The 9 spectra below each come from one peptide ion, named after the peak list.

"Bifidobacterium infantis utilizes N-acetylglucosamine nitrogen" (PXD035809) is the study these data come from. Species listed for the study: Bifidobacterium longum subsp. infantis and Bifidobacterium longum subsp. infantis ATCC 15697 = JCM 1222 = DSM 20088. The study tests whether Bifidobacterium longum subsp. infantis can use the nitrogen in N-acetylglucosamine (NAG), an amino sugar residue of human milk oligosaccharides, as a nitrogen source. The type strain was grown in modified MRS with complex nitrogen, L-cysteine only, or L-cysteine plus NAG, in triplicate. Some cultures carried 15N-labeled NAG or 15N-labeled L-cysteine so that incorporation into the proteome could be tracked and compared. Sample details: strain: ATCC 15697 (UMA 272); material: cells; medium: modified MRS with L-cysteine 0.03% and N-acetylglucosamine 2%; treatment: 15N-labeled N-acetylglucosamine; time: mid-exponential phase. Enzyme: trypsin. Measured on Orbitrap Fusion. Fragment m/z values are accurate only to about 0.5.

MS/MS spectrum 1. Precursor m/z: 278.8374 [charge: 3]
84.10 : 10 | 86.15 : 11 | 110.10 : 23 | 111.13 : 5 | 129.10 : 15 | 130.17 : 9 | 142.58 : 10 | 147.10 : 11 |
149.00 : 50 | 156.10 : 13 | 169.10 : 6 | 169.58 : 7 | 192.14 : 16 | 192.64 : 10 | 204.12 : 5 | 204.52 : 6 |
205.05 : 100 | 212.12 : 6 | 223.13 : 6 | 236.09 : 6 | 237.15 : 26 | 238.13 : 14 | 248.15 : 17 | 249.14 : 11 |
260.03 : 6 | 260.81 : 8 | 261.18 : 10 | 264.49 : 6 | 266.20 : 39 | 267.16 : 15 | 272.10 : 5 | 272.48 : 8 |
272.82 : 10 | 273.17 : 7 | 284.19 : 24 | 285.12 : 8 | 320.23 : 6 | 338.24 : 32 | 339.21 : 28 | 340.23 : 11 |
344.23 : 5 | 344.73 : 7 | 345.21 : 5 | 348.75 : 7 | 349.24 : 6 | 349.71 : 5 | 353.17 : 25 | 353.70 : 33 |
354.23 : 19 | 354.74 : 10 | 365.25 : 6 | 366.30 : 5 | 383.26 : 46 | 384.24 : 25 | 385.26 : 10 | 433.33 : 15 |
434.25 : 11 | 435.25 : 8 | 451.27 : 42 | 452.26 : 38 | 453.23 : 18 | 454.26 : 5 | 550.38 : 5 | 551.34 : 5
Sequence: HVTLVHK as its M+1 isotope, confident, 99%
Theoretical neutral mass: 832.4919 Da | Backbone bonds with an ion: 6 of 6 | Taxon: Bifidobacterium longum | Precursor neutral mass: 833.490 Da (M+1 peak)
Assigned peaks: L/I immonium 86.15, H immonium 110.10, y1-H2O 129.10, y2++ 142.58, y1 147.10, b3++ 169.58, y3++ 192.14, b2 237.15, y2-H2O 266.20, p-H2O+++ 272.82, y2 284.19, b3-H2O 320.23, b3 338.24, b6++ 344.23, y6++ 348.75, y3-H2O 365.25, y3 383.26, b4 451.27, b5 550.38

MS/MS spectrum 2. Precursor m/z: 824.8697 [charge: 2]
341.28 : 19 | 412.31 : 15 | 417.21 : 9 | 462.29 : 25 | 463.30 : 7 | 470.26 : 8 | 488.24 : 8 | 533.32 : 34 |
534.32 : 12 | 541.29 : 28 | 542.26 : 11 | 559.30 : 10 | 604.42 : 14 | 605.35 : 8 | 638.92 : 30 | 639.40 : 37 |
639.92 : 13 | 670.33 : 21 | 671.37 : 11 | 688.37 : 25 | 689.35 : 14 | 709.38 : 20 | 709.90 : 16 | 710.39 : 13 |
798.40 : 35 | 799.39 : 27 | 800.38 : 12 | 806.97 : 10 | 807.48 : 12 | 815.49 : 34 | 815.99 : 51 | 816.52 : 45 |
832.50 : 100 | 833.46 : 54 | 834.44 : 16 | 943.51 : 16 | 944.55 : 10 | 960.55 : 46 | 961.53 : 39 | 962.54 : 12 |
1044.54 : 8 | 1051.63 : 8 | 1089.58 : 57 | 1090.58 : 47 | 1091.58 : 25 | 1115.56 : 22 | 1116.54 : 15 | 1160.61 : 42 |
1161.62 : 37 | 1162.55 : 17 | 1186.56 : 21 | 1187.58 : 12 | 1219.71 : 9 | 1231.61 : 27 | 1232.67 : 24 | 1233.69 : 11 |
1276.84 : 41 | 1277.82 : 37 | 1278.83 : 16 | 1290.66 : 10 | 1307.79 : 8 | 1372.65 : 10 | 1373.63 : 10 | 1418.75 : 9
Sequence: TEGEAAEQPMAAWEK as its M+1 isotope, confident, 99%
Theoretical neutral mass: 1646.7246 Da | Backbone bonds with an ion: 10 of 14 | Taxon: Bifidobacterium longum | Precursor neutral mass: 1647.725 Da (M+1 peak)
Assigned peaks: b4 417.21, y3 462.29, y3 isotope 463.30, b5-H2O 470.26, b5 488.24, y4 533.32, y4 isotope 534.32, b6-H2O 541.29, b6-H2O isotope 542.26, b6 559.30, y5 604.42, b7-H2O 670.33, b7-H2O isotope 671.37, b7 688.37, b7 isotope 689.35, y13++ 709.38, b8-H2O 798.40, p-H2O++ 815.49, y7 832.50, y7 isotope 833.46, y8-NH3 943.51, y8-NH3 isotope 944.55, y8 960.55, b10 1044.54, y9 1089.58, y9 isotope 1090.58, b11 1115.56, b11 isotope 1116.54, y10 1160.61, y10 isotope 1161.62, b12 1186.56, b12 isotope 1187.58, y11 1231.61, y11 isotope 1232.67, b13 1372.65, b13 isotope 1373.63

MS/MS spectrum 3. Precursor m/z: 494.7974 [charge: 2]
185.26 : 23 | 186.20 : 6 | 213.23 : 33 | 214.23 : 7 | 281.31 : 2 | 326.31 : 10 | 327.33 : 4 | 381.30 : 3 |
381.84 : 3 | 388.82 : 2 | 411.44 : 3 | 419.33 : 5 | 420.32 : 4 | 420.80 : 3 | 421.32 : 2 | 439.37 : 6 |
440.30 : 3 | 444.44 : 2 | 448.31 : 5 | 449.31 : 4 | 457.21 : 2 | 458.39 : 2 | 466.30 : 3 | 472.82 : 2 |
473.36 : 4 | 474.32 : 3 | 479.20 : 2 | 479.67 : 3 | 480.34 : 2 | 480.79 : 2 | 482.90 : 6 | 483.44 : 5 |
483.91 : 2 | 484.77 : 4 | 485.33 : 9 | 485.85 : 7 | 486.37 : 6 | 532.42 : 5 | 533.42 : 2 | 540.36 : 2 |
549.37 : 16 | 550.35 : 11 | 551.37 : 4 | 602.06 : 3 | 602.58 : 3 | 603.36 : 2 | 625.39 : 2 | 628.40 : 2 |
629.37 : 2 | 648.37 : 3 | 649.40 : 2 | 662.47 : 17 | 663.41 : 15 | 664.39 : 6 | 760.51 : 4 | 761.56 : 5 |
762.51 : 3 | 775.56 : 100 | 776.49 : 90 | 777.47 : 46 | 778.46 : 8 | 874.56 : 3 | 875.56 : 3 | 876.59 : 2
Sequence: IVLLTWDK as its M+1 isotope, confident, 98%
Theoretical neutral mass: 986.5801 Da | Backbone bonds with an ion: 5 of 7 | Taxon: Bifidobacterium longum | Precursor neutral mass: 987.580 Da (M+1 peak)
Assigned peaks: a2 185.26, b2 213.23, b3 326.31, a4 411.44, b4 439.37, b4 isotope 440.30, y3 448.31, p-H2O++ 485.33, y4 549.37, y5 662.47, y6 775.56, y7 874.56

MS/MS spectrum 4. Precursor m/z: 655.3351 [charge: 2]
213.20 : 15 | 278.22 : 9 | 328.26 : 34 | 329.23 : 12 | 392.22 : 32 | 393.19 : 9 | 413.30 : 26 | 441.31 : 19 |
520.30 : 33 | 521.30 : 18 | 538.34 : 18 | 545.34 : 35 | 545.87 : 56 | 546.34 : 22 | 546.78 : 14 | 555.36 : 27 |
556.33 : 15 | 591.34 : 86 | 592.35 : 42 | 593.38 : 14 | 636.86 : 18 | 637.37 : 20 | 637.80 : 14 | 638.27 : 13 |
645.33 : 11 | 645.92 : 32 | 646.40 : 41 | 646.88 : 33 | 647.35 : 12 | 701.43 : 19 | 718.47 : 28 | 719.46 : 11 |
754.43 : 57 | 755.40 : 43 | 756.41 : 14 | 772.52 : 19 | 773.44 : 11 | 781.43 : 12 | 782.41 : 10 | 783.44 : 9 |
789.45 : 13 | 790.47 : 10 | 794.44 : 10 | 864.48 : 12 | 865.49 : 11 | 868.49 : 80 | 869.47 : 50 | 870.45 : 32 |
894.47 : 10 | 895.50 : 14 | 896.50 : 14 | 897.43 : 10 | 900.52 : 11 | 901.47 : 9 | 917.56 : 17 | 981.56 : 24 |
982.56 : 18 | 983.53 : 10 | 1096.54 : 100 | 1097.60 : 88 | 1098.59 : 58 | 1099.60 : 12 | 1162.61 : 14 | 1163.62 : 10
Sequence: LVDLNYAQNMK as its M+1 isotope, confident, 99%
Theoretical neutral mass: 1307.6544 Da | Backbone bonds with an ion: 9 of 10 | Taxon: Bifidobacterium longum | Precursor neutral mass: 1308.656 Da (M+1 peak)
Assigned peaks: b2 213.20, y2 278.22, b3 328.26, y3 392.22, y3 isotope 393.19, a4 413.30, b4 441.31, y4 520.30, b5-NH3 538.34, b5 555.36, y5 591.34, y5 isotope 592.35, p-H2O++ 645.92, b6-NH3 701.43, b6 718.47, b6 isotope 719.46, y6 754.43, b7-NH3 772.52, b7-NH3 isotope 773.44, b7 789.45, y7 868.49, y7 isotope 869.47, b8-NH3 900.52, b8 917.56, y8 981.56, y8 isotope 982.56, y9 1096.54, y9 isotope 1097.60, b10 1162.61, b10 isotope 1163.62

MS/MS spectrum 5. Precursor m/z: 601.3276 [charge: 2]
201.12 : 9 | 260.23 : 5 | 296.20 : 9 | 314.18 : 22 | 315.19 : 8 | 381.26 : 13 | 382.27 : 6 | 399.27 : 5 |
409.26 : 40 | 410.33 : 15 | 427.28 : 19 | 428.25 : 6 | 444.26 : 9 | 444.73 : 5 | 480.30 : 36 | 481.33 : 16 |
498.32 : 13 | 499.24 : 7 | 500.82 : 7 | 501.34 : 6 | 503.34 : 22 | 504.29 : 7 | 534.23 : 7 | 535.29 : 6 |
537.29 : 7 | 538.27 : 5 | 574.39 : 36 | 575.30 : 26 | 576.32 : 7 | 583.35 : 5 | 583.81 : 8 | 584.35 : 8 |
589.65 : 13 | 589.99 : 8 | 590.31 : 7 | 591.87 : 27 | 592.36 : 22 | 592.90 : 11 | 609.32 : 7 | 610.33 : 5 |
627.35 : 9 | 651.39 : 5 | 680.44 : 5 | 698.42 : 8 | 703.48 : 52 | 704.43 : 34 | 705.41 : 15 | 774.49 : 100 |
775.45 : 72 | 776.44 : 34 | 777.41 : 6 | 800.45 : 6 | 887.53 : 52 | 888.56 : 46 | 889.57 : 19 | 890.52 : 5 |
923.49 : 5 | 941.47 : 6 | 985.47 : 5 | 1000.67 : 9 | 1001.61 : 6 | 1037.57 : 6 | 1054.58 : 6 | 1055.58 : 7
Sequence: EAIIAEANELK as its M+1 isotope, confident, 99%
Theoretical neutral mass: 1199.6398 Da | Backbone bonds with an ion: 7 of 10 | Taxon: Bifidobacterium longum | Precursor neutral mass: 1200.641 Da (M+1 peak)
Assigned peaks: b2 201.12, y2 260.23, b3-H2O 296.20, b3 314.18, a4 399.27, b4-H2O 409.26, b4-H2O isotope 410.33, b4 427.28, b4 isotope 428.25, y8++ 444.26, b5-H2O 480.30, b5-H2O isotope 481.33, b5 498.32, y9++ 500.82, y4 503.34, y4 isotope 504.29, y5 574.39, p-H2O++ 591.87, b6-H2O 609.32, b6 627.35, b7-H2O 680.44, b7 698.42, y6 703.48, y7 774.49, y8 887.53, b9-H2O 923.49, b9 941.47, y9 1000.67, y9 isotope 1001.61, b10-NH3 1037.57

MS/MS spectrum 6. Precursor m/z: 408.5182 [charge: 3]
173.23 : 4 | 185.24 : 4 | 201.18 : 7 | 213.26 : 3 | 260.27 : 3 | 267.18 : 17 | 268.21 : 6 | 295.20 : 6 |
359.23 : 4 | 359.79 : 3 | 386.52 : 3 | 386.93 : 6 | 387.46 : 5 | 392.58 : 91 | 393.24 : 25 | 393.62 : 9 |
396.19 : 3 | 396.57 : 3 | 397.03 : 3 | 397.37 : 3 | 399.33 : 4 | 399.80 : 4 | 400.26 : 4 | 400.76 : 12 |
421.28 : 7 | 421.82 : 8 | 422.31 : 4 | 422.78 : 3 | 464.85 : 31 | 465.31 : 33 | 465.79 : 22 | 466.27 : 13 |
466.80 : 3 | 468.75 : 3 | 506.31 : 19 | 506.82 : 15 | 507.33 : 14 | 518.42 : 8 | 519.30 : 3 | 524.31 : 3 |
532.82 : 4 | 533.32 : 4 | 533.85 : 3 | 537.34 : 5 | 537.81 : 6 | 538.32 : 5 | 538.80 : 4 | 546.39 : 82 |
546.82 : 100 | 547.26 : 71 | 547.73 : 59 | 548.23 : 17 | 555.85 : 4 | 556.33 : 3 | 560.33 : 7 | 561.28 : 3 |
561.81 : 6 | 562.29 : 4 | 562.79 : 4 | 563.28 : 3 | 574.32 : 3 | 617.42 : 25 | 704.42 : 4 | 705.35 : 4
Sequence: MYSHADEIEK as its M+1 isotope, confident, 98%
Theoretical neutral mass: 1221.5336 Da | Backbone bonds with an ion: 4 of 9 | Taxon: Bifidobacterium longum | Precursor neutral mass: 1222.533 Da (M+1 peak)
Assigned peaks: a2 267.18, b2 295.20, y8++ 464.85, y4 518.42, y9++ 546.39, y6 704.42, b6 705.35

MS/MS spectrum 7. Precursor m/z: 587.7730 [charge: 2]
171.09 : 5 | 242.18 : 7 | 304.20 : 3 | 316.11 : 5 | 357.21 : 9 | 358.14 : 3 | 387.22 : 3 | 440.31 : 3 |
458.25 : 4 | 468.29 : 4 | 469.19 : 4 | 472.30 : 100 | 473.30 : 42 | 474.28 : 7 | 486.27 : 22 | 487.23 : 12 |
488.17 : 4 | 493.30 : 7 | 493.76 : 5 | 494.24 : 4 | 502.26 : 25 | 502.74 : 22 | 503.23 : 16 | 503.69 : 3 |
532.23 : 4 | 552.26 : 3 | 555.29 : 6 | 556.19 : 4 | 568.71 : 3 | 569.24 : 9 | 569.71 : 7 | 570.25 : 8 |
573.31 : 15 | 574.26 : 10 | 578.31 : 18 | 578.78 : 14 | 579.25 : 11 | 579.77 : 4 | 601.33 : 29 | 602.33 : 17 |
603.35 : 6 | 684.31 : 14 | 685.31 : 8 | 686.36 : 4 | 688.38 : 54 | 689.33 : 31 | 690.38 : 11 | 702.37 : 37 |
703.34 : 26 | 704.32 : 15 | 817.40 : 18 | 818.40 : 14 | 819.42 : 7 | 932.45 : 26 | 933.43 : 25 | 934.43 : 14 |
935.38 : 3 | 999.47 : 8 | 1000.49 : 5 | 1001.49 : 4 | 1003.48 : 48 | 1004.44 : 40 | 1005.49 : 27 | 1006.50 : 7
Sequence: AVADESEPAER as its M+1 isotope, confident, 99%
Theoretical neutral mass: 1172.5309 Da | Backbone bonds with an ion: 8 of 10 | Taxon: Bifidobacterium longum | Precursor neutral mass: 1173.531 Da (M+1 peak)
Assigned peaks: b2 171.09, b3 242.18, y2 304.20, b4 357.21, b5-H2O 468.29, y4 472.30, y4 isotope 473.30, b5 486.27, y9++ 502.26, b6-H2O 555.29, b6 573.31, p-H2O++ 578.31, y5 601.33, b7-H2O 684.31, y6 688.38, y6 isotope 689.33, b7 702.37, y7 817.40, y8 932.45, b10 999.47, b10 isotope 1000.49, y9 1003.48

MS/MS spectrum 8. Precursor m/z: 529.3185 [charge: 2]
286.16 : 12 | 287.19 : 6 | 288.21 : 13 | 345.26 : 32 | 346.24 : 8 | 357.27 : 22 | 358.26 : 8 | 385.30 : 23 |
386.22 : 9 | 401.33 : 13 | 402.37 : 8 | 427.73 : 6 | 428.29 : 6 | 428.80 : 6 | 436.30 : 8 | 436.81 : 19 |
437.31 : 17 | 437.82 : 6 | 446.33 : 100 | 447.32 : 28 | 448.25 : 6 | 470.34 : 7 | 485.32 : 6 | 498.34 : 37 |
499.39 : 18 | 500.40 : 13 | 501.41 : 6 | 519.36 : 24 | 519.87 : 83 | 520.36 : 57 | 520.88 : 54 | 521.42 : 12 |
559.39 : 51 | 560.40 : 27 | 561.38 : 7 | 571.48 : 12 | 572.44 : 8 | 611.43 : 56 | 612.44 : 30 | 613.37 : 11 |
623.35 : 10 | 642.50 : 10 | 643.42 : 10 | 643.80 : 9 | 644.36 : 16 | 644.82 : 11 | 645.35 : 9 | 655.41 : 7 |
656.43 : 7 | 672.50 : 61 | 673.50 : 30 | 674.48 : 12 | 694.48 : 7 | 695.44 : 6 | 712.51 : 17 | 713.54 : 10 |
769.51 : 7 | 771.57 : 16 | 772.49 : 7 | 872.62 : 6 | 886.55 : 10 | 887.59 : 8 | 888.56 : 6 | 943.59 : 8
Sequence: LGDVLLTPTK as its M+1 isotope, confident, 99%
Theoretical neutral mass: 1055.6227 Da | Backbone bonds with an ion: 7 of 9 | Taxon: Bifidobacterium longum | Precursor neutral mass: 1056.622 Da (M+1 peak)
Assigned peaks: b3 286.16, y3 345.26, a4 357.27, b4 385.30, b4 isotope 386.22, y4-H2O 428.29, y4 446.33, y4 isotope 447.32, a5 470.34, b5 498.34, p-H2O++ 519.87, y5 559.39, b6 611.43, b6 isotope 612.44, y6-NH3 655.41, y6 672.50, y6 isotope 673.50, b7-H2O 694.48, b7 712.51, b7 isotope 713.54, y7 771.57, y7 isotope 772.49, y8 886.55, y9 943.59

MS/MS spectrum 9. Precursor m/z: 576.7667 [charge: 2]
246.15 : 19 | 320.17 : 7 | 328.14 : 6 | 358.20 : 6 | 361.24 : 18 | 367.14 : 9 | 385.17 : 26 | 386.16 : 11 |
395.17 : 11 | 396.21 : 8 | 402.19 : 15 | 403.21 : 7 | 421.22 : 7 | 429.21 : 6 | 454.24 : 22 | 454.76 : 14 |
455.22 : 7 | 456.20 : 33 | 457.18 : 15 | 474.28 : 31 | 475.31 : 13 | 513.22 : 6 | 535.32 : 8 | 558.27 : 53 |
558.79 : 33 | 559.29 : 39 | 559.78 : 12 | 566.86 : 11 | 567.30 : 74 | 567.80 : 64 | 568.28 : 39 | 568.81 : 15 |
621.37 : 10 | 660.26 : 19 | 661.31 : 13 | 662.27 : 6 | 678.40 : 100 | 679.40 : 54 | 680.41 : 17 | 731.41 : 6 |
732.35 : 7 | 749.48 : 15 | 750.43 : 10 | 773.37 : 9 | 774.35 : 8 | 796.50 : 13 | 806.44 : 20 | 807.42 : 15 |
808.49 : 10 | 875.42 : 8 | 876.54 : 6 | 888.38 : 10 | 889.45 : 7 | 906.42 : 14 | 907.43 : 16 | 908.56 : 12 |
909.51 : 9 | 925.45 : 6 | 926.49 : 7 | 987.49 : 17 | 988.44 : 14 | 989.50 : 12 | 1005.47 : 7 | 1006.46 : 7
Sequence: EDTGAGM(ox)LDVK as its M+1 isotope, confident, 99%
Theoretical neutral mass: 1150.5176 Da | Backbone bonds with an ion: 7 of 10 | Taxon: Bifidobacterium longum | Precursor neutral mass: 1151.519 Da (M+1 peak)
Assigned peaks: y2 246.15, b3-H2O 328.14, y3 361.24, b4-H2O 385.17, y9++ 454.24, b5-H2O 456.20, y4 or b5 474.28, b6-H2O 513.22, p-H2O++ 567.30, y5 621.37, b7-H2O 660.26, y6 678.40, y6 isotope 679.40, y7-H2O 731.41, y7-NH3 732.35, y7 749.48, b8-H2O 773.37, y8 806.44, b9-H2O 888.38, b9 906.42, y9 907.43, y9 isotope 908.56, b10-H2O 987.49